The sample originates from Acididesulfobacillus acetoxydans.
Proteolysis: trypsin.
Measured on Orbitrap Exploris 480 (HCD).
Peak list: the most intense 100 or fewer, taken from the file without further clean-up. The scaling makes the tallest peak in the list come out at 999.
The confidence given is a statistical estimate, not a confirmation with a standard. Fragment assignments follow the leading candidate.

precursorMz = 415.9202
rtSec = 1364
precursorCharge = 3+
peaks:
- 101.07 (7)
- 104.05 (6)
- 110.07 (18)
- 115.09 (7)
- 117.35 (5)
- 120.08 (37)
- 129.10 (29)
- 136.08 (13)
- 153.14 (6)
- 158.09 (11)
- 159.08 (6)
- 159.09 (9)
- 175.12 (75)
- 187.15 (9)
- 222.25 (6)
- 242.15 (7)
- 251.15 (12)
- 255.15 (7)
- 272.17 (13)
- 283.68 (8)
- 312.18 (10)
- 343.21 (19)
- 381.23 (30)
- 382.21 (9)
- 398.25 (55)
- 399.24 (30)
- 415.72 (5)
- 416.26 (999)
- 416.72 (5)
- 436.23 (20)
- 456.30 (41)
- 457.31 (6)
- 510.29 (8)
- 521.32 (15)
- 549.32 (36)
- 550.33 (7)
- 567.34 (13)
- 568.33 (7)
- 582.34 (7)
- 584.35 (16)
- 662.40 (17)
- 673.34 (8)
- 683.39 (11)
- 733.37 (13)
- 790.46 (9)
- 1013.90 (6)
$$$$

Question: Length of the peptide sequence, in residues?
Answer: 11 residues.

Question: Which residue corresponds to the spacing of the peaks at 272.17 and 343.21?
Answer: Observed 71.04, residue mass 71.04, matched to alanine (A).

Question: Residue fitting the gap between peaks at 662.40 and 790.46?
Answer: The peaks are 128.06 apart, matching glutamine (Q) with residue mass 128.06.

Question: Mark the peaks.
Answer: 175.12 (y1 +R); 272.17 (y2 +P); 343.21 (y3 +A); 456.30 (y4 +I); 584.35 (y5 +Q); 251.15 (b2 +HL); 436.23 (b4 +QG); 549.32 (b5 +L); 662.40 (b6 +L); 790.46 (b7 +Q); 158.09 (y1-NH3); 255.15 (y2-NH3); 521.32 (a5); 242.15 (internal LQ); 101.07 (immonium Q); 110.07 (immonium H)

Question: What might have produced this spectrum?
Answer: HLQGLLQIAPR [99%]

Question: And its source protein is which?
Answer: Carbamoyltransferase (DEACI_1593, A0A8S0W3G1), residues 449 to 459.

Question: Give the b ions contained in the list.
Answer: b2, b4, b5, b6 and b7.

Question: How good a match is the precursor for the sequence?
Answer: The deviation from the calculated m/z of 415.9191 is +2.7 ppm.

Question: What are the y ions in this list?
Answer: y1, y2, y3, y4 and y5.